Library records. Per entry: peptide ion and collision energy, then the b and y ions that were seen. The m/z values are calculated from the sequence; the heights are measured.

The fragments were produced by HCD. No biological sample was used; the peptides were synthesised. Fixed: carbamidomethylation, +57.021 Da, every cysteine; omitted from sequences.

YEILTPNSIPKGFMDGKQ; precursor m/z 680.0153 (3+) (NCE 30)
{147.076, 27} y1
{275.171, 4} y2
{293.113, 100} b2
{332.193, 12} y3
{406.197, 21} b3
{447.220, 5} y4
{504.253, 7} y9^2
{519.281, 2} b4
{578.260, 3} y5
{620.329, 3} b5
{661.332, 3} y12^2
{709.858, 68} y13^2
{717.382, 2} b6
{725.329, 1} y6
{760.382, 35} y14^2
{782.350, 6} y7
{816.924, 16} y15^2
{873.466, 15} y16^2
{910.445, 3} y8
{937.988, 3} y17^2
{1007.498, 41} y9
{1120.582, 2} y10
{1207.614, 4} y11
{1321.657, 2} y12
{1418.710, 9} y13

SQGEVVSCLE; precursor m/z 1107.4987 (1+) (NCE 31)
{216.098, 58} b2
{261.145, 22} y2
{273.119, 25} b3
{402.162, 88} b4
{421.175, 24} y3
{501.230, 100} b5
{508.207, 21} y4
{600.299, 37} b6
{607.276, 13} y5
{687.331, 15} b7
{706.344, 10} y6
{847.361, 8} b8

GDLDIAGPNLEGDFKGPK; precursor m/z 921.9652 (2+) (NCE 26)
{244.166, 28} y2
{286.140, 11} b3
{301.187, 22} y3
{401.167, 56} b4
{514.251, 33} b5
{576.350, 17} y5
{585.288, 28} b6
{601.314, 11} y11^2
{629.825, 33} y12^2
{642.309, 17} b7
{665.344, 39} y13^2
{721.886, 39} y14^2
{748.399, 22} y7
{779.399, 17} y15^2
{835.941, 33} y16^2
{877.441, 17} y8
{990.525, 11} y9
{1201.621, 50} y11
{1258.643, 100} y12
{1329.680, 67} y13
{1599.765, 11} b16

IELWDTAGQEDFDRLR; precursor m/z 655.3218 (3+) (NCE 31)
{175.119, 7} y1
{222.656, 2} y3^2
{243.134, 70} b2
{288.203, 3} y2
{353.703, 5} y5^2
{356.218, 9} b3
{411.217, 2} y6^2
{444.304, 14} y3
{539.767, 2} y8^2
{542.297, 3} b4
{568.278, 12} y9^2
{603.797, 13} y10^2
{654.321, 75} y11^2
{706.399, 8} y5
{711.834, 82} y12^2
{804.874, 97} y13^2
{821.426, 2} y6
{861.416, 100} y14^2
{925.937, 31} y15^2
{1405.627, 2} b12

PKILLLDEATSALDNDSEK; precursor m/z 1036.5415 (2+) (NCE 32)
{147.113, 33} y1
{226.155, 100} b2
{339.239, 75} b3
{452.323, 57} b4
{478.214, 22} y4
{565.407, 56} b5
{592.257, 50} y5
{678.491, 37} b6
{707.284, 46} y6
{820.368, 35} y7
{891.405, 42} y8
{978.437, 30} y9
{993.598, 15} b9
{1079.485, 24} y10
{1150.522, 34} y11
{1279.565, 38} y12
{1394.592, 79} y13
{1507.676, 66} y14
{1620.760, 45} y15
{1733.844, 31} y16

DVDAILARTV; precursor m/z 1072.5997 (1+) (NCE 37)
{215.103, 27} b2
{219.134, 7} y2
{330.130, 75} b3
{375.235, 6} y3
{401.167, 100} b4
{446.272, 5} y4
{514.251, 27} b5
{559.356, 4} y5
{627.335, 6} b6
{672.440, 7} y6
{743.477, 86} y7
{854.473, 9} b8
{858.504, 8} y8
{957.573, 21} y9

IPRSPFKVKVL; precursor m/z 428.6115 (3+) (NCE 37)
{132.102, 100} y1
{211.144, 19} b2
{227.642, 10} b4^2
{231.170, 48} y2
{276.169, 21} b5^2
{359.265, 83} y3
{367.245, 24} b3
{413.750, 17} b7^2
{454.277, 86} b4
{458.334, 26} y4
{463.285, 48} b8^2
{527.332, 24} b9^2
{576.866, 40} b10^2
{585.872, 88} y10^2
{698.398, 69} b6
{733.497, 7} y6
{826.493, 71} b7
{925.562, 33} b8